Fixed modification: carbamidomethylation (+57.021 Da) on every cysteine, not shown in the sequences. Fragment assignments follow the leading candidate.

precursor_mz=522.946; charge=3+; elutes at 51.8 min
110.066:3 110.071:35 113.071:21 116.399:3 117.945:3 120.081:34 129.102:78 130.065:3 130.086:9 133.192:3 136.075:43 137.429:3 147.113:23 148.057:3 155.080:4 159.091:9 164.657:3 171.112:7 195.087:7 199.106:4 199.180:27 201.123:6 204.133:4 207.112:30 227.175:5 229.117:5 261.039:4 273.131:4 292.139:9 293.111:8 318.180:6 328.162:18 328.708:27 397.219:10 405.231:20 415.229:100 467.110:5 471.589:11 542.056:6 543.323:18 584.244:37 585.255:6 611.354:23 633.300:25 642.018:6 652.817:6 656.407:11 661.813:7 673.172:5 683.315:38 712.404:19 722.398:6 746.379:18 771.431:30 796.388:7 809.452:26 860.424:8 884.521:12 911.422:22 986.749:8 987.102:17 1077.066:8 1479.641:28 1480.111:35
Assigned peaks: 147.113 is y1 +K, 204.133 is y2 +G, 318.180 is y3 +N, 415.229 is y4 +P, 543.323 is y5 +K, 656.407 is y6 +L, 328.708 is y6²⁺, 771.431 is y7 +D, 884.521 is y8 +L, 471.589 is y12³⁺, 155.080 is b2 +PG, 292.139 is b3 +H, 584.244 is b5 +YE, 683.315 is b6 +V, 796.388 is b7 +L, 911.422 is b8 +D, 129.102 is y1-H2O, 130.086 is y1-NH3, 397.219 is y4-H2O, 195.087 is internal-GH, 201.123 is internal-EV-CO, 229.117 is internal-EV, 293.111 is internal-YE, 110.071 is immonium H, 136.075 is immonium Y
Putative peptide: PGHYEVLDLKPNGK (0.99)
PTMs: none
Molecular formula: C71H111N19O21
Monoisotopic mass: 1565.8202 Da
Share of listed intensity explained: 54%
Bond coverage: 11 of 13
From protein: Asparagine synthetase [glutamine-hydrolyzing] (ASNS, P08243)
Position in protein: 182-195
Order taken from the database: P1-G2, Y4-E5

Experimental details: The sample was sourced from Homo sapiens. MS2 fragmentation method: HCD.